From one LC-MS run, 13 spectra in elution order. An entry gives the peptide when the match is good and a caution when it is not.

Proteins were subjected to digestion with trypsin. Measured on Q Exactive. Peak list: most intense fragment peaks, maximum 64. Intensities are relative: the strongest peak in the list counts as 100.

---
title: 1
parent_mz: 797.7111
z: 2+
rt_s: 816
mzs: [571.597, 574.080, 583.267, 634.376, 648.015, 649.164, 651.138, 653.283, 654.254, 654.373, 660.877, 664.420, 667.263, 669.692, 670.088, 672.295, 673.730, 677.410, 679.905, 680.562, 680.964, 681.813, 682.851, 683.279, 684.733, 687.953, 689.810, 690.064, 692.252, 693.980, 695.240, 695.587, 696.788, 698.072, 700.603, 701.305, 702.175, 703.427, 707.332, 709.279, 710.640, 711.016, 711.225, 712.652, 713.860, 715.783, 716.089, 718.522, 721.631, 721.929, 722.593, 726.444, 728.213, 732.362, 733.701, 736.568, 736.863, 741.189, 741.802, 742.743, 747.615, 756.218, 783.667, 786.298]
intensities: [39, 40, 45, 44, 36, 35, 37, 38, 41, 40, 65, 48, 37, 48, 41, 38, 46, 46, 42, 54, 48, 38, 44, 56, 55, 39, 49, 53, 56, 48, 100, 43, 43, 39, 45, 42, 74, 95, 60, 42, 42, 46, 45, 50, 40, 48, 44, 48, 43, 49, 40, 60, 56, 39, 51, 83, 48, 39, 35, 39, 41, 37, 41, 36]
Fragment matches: no assignments
Match: unassigned
Precursor neutral mass: 1593.408 Da

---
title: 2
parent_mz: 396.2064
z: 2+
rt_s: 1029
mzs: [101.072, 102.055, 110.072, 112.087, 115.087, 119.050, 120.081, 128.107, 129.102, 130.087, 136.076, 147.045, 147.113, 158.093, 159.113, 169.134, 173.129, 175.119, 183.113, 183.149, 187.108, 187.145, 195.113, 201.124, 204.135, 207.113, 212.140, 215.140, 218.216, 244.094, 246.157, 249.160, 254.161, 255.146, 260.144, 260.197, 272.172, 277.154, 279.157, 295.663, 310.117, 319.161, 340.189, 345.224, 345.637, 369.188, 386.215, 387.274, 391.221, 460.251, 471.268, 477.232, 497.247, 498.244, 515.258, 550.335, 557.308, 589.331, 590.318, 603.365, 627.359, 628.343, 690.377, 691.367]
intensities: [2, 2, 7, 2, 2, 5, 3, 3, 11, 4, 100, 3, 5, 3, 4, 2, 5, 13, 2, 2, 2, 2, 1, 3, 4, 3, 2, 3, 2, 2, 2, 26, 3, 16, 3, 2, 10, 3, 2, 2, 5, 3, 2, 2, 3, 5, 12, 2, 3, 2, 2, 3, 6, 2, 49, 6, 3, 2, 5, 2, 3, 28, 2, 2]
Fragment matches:
y1+ +R: 175.119
y3+ +AV: 345.224
y4+ +D: 460.251
y5+ +P: 557.308
y5++: 279.157
y6+ +A: 628.343
y1-NH3+: 158.093
a2+: 207.113
Imm-R-NH3: 112.087
Imm-Y: 136.076
Match: YAPDAVR
Chance of being right: 0.80
Precursor neutral mass: 790.398 Da

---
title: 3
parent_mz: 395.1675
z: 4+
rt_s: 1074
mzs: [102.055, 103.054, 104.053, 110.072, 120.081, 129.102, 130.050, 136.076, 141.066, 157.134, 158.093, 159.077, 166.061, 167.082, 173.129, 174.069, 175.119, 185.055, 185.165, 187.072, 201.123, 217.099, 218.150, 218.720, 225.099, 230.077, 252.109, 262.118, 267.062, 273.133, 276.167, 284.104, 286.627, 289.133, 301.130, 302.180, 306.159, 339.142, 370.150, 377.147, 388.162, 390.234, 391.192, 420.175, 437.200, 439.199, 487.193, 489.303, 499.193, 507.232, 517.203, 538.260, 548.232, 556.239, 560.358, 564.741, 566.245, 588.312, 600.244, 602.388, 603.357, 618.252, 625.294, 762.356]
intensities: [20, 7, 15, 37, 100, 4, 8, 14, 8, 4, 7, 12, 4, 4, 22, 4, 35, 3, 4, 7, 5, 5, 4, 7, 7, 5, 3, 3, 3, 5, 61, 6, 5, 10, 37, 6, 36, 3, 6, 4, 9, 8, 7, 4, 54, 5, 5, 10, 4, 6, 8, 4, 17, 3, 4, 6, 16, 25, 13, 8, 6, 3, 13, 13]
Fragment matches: no assignments
Match: unassigned
Precursor neutral mass: 1576.641 Da

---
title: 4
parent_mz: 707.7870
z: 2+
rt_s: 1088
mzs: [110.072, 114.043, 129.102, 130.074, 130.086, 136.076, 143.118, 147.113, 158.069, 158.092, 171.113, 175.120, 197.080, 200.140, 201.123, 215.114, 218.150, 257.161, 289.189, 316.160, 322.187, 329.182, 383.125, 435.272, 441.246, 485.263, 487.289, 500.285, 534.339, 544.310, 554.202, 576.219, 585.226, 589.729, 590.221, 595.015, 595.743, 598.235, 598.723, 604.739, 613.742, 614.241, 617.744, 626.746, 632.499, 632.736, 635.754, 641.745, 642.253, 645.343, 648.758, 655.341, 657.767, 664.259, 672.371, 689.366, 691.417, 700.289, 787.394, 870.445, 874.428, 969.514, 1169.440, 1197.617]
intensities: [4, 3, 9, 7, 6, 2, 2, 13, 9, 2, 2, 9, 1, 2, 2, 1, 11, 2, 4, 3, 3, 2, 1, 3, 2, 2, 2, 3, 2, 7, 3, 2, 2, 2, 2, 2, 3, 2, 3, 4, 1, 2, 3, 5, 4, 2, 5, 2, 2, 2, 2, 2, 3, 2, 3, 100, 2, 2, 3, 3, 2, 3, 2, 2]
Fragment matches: no assignments
Match: not identified
Precursor neutral mass: 1413.559 Da

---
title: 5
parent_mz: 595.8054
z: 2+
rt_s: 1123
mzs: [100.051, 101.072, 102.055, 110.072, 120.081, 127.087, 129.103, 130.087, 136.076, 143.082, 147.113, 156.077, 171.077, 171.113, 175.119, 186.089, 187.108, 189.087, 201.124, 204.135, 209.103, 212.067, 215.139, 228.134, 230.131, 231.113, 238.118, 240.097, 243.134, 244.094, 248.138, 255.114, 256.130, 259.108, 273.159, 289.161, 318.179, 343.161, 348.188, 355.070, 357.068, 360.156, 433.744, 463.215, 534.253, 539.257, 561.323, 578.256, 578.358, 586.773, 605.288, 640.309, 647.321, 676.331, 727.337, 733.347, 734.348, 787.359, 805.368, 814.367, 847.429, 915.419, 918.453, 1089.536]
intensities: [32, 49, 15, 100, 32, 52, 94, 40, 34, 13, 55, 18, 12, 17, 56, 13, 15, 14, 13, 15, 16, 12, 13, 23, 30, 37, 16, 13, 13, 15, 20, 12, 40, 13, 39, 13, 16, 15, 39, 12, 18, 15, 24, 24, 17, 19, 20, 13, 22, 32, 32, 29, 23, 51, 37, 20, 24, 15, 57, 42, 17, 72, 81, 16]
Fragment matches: no assignments
Match: unassigned
Precursor neutral mass: 1189.596 Da

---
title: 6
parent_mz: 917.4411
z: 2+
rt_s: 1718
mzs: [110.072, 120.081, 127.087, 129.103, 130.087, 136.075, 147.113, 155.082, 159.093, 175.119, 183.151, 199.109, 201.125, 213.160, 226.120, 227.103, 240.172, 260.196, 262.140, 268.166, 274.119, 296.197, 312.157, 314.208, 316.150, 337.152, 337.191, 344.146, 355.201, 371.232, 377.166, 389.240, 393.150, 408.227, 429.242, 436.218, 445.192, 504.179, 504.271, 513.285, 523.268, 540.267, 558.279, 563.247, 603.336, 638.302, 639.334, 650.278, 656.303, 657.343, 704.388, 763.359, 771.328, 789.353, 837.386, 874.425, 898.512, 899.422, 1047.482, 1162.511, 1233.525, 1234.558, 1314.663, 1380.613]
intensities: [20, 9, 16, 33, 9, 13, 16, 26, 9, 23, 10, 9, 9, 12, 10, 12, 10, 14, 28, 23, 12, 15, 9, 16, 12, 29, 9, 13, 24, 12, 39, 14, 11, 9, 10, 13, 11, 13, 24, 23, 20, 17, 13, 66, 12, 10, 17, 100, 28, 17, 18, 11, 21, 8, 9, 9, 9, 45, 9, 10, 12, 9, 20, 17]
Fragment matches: no assignments
Match: no peptide assigned
Precursor neutral mass: 1832.868 Da

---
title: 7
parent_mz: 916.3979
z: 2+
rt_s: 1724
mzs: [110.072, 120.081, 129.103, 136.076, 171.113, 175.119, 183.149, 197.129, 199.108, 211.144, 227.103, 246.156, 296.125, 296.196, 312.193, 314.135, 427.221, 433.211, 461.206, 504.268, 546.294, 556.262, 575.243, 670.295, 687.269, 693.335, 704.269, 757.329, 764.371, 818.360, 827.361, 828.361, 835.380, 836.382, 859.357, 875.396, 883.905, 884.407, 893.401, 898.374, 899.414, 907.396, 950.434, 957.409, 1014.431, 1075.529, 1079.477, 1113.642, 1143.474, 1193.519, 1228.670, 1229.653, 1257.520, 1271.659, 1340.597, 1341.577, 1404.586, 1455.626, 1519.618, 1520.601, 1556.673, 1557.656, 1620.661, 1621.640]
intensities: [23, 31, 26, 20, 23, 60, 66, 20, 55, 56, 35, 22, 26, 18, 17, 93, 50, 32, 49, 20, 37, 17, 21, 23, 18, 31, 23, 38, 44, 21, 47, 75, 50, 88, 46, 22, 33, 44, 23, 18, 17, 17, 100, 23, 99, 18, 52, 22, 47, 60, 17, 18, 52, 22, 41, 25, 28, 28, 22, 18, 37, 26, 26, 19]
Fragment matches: no assignments
Match: not identified
Precursor neutral mass: 1830.781 Da

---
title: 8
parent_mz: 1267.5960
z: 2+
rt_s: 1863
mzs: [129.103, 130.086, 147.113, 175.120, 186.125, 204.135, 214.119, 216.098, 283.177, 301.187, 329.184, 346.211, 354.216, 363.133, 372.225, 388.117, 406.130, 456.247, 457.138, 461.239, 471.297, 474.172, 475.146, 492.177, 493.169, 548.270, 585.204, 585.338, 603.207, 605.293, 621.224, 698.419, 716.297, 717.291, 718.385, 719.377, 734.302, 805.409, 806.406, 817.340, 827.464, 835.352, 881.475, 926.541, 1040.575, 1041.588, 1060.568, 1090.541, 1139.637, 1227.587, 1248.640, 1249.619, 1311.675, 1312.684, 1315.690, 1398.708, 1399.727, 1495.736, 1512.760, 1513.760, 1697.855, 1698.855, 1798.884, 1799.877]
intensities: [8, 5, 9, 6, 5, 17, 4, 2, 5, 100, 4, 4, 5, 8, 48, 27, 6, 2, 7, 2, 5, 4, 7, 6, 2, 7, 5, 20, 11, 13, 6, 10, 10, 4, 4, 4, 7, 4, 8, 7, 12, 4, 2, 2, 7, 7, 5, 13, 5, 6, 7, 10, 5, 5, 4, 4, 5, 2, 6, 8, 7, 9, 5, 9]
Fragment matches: no assignments
Match: unknown
Precursor neutral mass: 2533.177 Da

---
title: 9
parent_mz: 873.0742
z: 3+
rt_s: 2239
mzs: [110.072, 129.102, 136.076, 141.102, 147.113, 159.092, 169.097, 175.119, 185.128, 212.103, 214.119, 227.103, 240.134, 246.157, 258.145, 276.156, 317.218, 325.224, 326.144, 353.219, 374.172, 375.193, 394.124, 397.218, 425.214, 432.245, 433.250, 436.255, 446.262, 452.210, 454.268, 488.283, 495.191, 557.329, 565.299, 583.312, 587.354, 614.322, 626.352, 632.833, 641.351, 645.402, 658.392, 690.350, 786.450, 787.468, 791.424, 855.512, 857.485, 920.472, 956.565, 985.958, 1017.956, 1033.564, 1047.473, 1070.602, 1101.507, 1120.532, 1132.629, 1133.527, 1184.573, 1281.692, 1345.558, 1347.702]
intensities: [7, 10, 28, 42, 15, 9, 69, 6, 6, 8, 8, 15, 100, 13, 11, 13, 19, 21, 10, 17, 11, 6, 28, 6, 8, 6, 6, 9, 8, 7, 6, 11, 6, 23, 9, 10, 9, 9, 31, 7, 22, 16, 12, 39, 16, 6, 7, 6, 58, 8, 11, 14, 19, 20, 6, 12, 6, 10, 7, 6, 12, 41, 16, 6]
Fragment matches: no assignments
Match: unknown
Precursor neutral mass: 2616.201 Da
Part of the spectrum fits: YDDAPNNVAQAVIEAR/2 at m/z 873.43, with y1+ 175.119, y2+ 246.157, b3+ 394.124, y4+ 488.283, y5+ 587.354, y6+ 658.392, y7+ 786.450, y8+ 857.485, y10+ 1070.602, y12+ 1281.692

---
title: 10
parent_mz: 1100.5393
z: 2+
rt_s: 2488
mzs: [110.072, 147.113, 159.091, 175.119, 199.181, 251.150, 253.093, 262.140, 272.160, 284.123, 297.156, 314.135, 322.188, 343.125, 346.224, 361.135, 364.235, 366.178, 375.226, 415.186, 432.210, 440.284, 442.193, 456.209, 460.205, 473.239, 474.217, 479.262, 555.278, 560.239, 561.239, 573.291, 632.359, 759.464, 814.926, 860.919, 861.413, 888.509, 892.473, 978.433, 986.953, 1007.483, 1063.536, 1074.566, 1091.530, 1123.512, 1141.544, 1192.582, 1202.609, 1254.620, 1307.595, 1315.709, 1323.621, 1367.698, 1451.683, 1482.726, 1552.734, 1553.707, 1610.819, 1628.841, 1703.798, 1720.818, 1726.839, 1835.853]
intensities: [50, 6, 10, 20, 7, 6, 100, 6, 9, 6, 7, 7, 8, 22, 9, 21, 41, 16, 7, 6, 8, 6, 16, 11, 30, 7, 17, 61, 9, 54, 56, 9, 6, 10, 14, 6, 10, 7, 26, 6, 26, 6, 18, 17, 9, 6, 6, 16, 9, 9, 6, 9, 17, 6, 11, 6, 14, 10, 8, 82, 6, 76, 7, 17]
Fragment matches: no assignments
Match: unassigned
Precursor neutral mass: 2199.064 Da
Part of the spectrum fits: VSDSAIPSEIQGEEGTLIIDK/2 at m/z 1101.07, with y1+ 147.113, y2+ 262.140, y3+ 375.226, b5+ 460.205, b6+ 573.291, y7+ 759.464, y8+ 888.509, y10+ 1074.566, y12+ 1315.709, y15+ 1628.841

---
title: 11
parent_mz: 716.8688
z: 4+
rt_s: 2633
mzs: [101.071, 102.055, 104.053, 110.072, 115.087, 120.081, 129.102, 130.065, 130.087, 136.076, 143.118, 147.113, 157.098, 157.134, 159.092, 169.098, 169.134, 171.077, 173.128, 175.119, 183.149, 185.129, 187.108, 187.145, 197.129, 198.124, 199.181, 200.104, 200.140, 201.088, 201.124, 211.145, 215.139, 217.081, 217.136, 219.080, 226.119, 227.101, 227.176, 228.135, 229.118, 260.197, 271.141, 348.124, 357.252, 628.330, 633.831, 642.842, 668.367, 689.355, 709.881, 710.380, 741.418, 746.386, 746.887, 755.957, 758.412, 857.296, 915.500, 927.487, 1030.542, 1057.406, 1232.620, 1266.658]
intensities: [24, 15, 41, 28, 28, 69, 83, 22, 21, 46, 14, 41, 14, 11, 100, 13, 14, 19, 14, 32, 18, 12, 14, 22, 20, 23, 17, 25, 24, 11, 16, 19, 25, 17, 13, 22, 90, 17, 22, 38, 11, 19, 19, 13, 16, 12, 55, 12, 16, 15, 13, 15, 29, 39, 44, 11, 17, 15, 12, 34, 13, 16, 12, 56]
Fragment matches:
y1+ +K: 147.113
y2+ +I: 260.197
y11+: 1266.658
y11++: 633.831
y13++ +PQ: 746.386
b6+: 628.330
b7+ +I: 741.418
b8+ +W: 927.487
y1-H2O+: 129.102
y1-NH3+: 130.087
MTD internal: 348.124
Imm-Q: 101.071
Imm-E: 102.055
Imm-M: 104.053
Imm-H: 110.072
Imm-W: 159.092
y13++ isotope: 746.887
Match: LKAEEGIWMTDVPQPELGHNDIMIK
Chance of being right: 0.70
Other candidates: LKAEEGIWMTNVPQPELGHNDIMIK with an M+1 precursor (prob. 0.20)
Precursor neutral mass: 2863.446 Da

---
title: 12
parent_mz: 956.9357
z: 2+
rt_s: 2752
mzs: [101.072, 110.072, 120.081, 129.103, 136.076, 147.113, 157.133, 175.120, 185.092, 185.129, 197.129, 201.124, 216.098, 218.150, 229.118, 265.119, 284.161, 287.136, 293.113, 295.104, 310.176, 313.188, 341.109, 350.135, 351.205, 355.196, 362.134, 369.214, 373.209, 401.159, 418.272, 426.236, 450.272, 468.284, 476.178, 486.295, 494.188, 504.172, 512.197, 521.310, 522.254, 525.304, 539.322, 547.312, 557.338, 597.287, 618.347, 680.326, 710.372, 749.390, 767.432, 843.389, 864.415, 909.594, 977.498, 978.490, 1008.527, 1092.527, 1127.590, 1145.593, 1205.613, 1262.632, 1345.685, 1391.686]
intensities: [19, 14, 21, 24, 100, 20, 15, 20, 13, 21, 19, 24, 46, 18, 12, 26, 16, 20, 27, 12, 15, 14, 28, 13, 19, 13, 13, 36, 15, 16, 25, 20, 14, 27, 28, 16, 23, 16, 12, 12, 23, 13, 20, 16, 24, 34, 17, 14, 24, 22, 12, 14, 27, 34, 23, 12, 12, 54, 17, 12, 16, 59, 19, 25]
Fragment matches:
y1+ +K: 147.113
y2+ +A: 218.150
y4+ +SL: 418.272
y5+ +E: 547.312
y6+ +A: 618.347
y7+ +M: 749.390
y8+ +D: 864.415
y9+ +I: 977.498
y10+ +D: 1092.527
y11+ +I: 1205.613
y12+ +G: 1262.632
y13+ +E: 1391.686
y1-H2O+: 129.103
y2-NH3+: 201.124
b4-H2O+: 341.109
b5-H2O+: 504.172
GYE internal: 350.135
Imm-Y: 136.076
Match: EDGGYEGIDIDMAESLAK
Chance of being right: 0.90
Formula: C80H125N19O33S; Theoretical neutral mass: 1911.8408 Da; Precursor mass error: +8.4 ppm; Explained intensity: 37%; Precursor neutral mass: 1911.857 Da

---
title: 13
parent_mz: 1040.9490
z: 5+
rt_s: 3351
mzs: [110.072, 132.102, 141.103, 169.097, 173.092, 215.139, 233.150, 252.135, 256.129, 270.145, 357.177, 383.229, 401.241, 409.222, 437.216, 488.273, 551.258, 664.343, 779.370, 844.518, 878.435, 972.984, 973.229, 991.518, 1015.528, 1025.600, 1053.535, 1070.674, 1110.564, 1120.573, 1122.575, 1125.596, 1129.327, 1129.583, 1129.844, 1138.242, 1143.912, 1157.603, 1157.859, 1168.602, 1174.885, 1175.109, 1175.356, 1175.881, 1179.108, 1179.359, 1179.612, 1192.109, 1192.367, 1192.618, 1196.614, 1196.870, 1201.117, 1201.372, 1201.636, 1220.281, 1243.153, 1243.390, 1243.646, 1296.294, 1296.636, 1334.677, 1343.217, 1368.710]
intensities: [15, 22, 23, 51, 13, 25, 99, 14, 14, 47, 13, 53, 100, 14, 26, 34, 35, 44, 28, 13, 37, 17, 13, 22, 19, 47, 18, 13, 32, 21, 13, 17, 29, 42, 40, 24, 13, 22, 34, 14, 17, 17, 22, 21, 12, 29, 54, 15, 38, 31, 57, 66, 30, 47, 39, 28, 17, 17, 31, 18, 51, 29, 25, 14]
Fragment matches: no assignments
Match: unknown
Precursor neutral mass: 5199.709 Da